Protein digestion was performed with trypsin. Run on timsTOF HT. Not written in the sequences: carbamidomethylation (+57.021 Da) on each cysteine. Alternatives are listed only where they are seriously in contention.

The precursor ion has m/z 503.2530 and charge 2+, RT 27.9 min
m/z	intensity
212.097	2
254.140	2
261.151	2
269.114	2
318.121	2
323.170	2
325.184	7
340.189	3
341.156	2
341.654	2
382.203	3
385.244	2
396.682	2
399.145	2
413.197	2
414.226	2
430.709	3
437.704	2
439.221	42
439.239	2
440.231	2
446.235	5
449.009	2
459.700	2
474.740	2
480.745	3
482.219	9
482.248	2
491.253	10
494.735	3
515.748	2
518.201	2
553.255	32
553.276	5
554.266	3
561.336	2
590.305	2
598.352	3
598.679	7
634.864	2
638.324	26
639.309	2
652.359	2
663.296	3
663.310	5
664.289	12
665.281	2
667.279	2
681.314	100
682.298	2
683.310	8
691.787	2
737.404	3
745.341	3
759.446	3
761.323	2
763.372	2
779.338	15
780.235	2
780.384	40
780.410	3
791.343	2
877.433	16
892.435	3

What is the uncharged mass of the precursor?
1004.491 Da, from (m/z − 1.00728) × 2.

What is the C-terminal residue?
The residue is arginine (R).

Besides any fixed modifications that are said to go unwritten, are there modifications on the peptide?
No modifications to list.

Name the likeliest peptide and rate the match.
GAPVQAFCR
How sure: secure, 99%
Alternative assignments: none

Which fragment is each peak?
m/z 318.121: y2-NH3
m/z 325.184: b4
m/z 341.156: y5++
m/z 430.709: y7-NH3++
m/z 439.221: y7++
m/z 474.740: y8++
m/z 482.219: y3
m/z 494.735: precursor-NH3++
m/z 553.255: y4
m/z 664.289: y5-NH3
m/z 681.314: y5
m/z 780.384: y6
m/z 877.433: y7

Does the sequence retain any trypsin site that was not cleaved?
Zero missed sites.